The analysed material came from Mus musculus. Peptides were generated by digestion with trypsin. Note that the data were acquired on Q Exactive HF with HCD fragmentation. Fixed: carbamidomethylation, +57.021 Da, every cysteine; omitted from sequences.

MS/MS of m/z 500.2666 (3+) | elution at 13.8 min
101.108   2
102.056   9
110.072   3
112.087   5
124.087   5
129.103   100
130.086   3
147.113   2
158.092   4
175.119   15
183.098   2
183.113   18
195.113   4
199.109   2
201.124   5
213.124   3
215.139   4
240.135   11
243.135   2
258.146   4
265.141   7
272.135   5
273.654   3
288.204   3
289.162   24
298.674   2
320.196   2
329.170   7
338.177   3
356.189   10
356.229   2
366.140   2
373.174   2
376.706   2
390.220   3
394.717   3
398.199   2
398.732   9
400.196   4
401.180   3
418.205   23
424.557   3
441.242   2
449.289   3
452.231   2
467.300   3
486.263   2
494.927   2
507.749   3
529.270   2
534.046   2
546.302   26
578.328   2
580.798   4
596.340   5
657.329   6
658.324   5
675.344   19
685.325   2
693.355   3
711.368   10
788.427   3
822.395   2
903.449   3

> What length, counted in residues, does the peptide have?
13 residues long.

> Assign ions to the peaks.
immonium K 101.108 | immonium E 102.056 | immonium R-17 112.087 | a2 129.103 | y1-17 158.092 | y1 175.119 | internal-TL 215.139 | b3-18 240.135 | internal-LE 243.135 | b3 258.146 | y4-17(2+) 265.141 | y4(2+) 273.654 | y5-18(2+) 329.170 | y5(2+) 338.177 | internal-EKD 373.174 | y6(2+) 394.717 | y3-18 400.196 | y3-17 401.180 | y3 418.205 | y4-17 529.270 | y4 546.302 | y5-18 657.329 | y5 675.344 | b7-18 693.355 | b7 711.368 | y6 788.427

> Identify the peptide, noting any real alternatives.
VGTLENPLEKDQR
Estimated confidence: secure, 98%

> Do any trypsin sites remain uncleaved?
Missed sites: 1, after K10.